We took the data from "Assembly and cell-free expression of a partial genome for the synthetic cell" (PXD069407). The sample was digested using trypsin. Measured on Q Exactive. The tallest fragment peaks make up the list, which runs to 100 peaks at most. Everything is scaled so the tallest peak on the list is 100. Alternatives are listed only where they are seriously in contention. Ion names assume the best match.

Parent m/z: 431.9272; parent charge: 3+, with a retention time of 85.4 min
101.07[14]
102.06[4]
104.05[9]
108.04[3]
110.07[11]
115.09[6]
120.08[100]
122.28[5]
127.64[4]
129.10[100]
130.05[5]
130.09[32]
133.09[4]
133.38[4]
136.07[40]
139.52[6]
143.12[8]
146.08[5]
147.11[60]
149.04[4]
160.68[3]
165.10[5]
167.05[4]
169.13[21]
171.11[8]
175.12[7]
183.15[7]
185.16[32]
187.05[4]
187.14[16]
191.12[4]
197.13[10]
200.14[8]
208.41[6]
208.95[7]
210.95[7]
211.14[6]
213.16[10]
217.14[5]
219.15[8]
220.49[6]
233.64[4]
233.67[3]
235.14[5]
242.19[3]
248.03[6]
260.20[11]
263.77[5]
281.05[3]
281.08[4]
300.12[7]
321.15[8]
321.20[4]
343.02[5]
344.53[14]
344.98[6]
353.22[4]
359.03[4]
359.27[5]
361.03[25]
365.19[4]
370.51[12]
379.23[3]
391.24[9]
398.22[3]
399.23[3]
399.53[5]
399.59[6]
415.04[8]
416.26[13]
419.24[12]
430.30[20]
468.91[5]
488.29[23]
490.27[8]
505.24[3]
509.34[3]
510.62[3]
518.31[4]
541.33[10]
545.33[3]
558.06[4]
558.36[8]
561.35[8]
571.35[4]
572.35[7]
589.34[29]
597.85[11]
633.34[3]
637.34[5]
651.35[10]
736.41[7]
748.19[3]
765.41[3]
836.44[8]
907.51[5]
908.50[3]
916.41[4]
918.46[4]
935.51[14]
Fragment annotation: {"immonium F": 120.08, "y1-H2O": 129.10, "y1": 147.11, "immonium Y": 136.07, "y1-NH3": 130.09, "b5": 589.34, "y4": 430.30, "immonium Q": 101.07, "b8": 935.51, "b3": 419.24, "y10++": 597.85, "y2": 260.20, "y5-NH3": 541.33, "a3": 391.24, "int(YRVA)": 490.27, "a5": 561.35, "y5": 558.36, "b6": 736.41, "a2": 235.14, "a8": 907.51, "y3": 359.27, "y6++": 353.22, "b4": 518.31, "y2-H2O": 242.19}
ID: VYRVAFQAVIK
ID confidence: 0.99
Modified residues: none
Chemical formula: C62H100N16O14
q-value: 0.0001
Measured neutral mass: 1292.760 Da